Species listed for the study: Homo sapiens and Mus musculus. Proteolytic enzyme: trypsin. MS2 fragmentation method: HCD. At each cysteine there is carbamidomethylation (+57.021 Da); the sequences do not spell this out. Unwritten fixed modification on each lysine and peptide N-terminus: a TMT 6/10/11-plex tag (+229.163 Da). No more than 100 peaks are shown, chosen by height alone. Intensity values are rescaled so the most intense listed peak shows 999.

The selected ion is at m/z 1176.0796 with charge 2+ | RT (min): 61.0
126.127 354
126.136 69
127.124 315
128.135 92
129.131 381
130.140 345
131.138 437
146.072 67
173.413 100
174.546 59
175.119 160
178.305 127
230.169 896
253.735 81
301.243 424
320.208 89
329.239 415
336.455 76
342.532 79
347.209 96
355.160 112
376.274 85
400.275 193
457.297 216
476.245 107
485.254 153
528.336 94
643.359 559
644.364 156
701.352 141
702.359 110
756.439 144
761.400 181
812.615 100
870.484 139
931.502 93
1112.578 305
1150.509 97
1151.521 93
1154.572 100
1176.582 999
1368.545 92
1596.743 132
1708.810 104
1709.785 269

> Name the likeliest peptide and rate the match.
VAGADINMLSSCTTPQEATR
P(correct): 99%
Alternative assignments: none

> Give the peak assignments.
126.13	reporter ion
126.14	reporter ion
127.12	reporter ion
128.14	reporter ion
129.13	reporter ion
130.14	reporter ion
131.14	reporter ion
175.12	y1
230.17	intact tag
301.24	a1
329.24	b1
347.21	y3
355.16	internal-PQE
400.28	b2
457.30	b3
476.25	y4
528.34	b4
643.36	b5
644.36	b5 isotope
701.35	y6
702.36	y6 isotope
756.44	b6
870.48	b7
1150.51	y10
1151.52	y10 isotope
1708.81	y15

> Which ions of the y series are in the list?
y1, y3, y4, y6, y10 and y15.

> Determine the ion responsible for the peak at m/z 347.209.
The ion y3 accounts for m/z 347.209: the last 3 residues (ATR), charge 1+.